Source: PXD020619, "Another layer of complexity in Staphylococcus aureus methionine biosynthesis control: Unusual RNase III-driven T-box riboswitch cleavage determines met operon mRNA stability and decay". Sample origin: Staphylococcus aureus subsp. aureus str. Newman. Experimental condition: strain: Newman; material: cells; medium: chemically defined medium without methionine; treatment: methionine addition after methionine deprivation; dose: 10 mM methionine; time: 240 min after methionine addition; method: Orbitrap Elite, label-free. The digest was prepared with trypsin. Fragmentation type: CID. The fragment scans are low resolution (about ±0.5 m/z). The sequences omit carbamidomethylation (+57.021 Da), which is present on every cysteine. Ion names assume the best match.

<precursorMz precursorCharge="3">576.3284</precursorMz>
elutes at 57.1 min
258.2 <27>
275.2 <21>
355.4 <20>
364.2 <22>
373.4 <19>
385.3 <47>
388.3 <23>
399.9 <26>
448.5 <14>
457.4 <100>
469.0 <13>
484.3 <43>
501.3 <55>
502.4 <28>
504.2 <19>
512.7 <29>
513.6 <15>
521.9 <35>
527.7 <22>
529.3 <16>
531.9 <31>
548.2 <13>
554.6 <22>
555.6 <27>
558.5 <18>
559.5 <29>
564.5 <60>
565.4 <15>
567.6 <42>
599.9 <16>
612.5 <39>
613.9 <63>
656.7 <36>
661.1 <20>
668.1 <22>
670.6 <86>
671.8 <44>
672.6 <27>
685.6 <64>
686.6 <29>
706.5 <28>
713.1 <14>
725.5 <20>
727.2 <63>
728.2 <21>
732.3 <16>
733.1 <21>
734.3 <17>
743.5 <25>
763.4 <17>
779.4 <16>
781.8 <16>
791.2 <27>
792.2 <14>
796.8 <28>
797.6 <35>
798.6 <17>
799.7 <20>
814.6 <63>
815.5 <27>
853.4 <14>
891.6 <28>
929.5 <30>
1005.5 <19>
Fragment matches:
mz,ion
275.2,y2
388.3,y3
501.3,y4
685.6,y6
814.6,y7
929.5,y8
558.5,y10^2
671.8,y12^2
385.3,b3
484.3,b4
612.5,b5
364.2,b6^2
399.9,b7^2
457.4,b8^2
521.9,b9^2
613.9,b11^2
670.6,b12^2
727.2,b13^2
791.2,b14^2
258.2,y2-NH3
448.5,b8-H2O^2 or y12^3
686.6,y6+i
815.5,y7+i
Possible identities:
  IRDVKDADEIALIQK | 0.99
Molecular formula: C75H131N21O25; Monoisotopic mass: 1725.9625 Da; Share of listed intensity explained: 51%; Bonds covered: 11 of 14; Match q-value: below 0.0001; Organism: Staphylococcus aureus; Observed mass: 1725.963 Da; Order taken from the database: I1-D3, I10-A11